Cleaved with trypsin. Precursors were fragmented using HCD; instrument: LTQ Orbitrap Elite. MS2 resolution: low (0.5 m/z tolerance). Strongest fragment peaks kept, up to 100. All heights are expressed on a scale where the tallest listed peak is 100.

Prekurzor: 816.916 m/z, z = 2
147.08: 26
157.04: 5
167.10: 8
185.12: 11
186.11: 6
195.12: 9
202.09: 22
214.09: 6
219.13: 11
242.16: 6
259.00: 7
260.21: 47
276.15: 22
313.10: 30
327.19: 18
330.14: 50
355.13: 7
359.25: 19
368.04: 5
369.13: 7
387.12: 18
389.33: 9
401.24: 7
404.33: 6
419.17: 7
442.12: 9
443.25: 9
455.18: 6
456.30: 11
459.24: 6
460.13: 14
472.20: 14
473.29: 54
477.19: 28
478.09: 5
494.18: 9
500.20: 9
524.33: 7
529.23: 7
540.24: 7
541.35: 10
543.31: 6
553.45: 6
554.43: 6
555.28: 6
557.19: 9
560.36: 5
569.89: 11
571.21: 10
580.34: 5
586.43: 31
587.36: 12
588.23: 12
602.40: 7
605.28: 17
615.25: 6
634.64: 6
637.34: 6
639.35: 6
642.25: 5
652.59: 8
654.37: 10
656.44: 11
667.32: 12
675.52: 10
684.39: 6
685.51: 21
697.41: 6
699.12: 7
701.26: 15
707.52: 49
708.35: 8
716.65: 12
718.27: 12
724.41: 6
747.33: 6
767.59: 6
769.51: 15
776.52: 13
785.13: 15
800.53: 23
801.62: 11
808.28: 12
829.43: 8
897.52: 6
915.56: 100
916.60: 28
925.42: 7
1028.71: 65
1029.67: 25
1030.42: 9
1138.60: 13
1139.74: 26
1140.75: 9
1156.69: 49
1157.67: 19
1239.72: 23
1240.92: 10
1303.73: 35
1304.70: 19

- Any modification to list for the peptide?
  Yes, it bears oxidation on M4.

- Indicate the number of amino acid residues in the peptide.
  Residues: 14.

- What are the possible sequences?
  1. SNQM[Oxidation]QIDDVINVLK 99%

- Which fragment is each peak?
  y1 at 147.08, b2-17 at 185.12, b2 at 202.09, y2-18 at 242.16, y2 at 260.21, b3-17 at 313.10, b3 at 330.14, y3 at 359.25, y4-17 at 456.30, b4-18 at 459.24, b4-17 at 460.13, y4 at 473.29, b4 at 477.19, b4 iso1 at 478.09, y5 at 586.43, y5 iso1 at 587.36, b5 at 605.28, y11^2+ at 652.59, y6 at 685.51, b6-17 at 701.26, y12-18^2+ at 707.52, y12^2+ at 716.65, b6 at 718.27, y7 at 800.53, y7 iso1 at 801.62, y8-18 at 897.52, y8 at 915.56, y8 iso1 at 916.60, y9 at 1028.71, y9 iso1 at 1029.67, b9-17 at 1030.42, y10 at 1156.69, y10 iso1 at 1157.67, y11 at 1303.73, y11 iso1 at 1304.70

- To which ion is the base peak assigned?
  You are looking at y8 at m/z 915.56, which corresponds to the last 8 residues (DDVINVLK), charge 1+.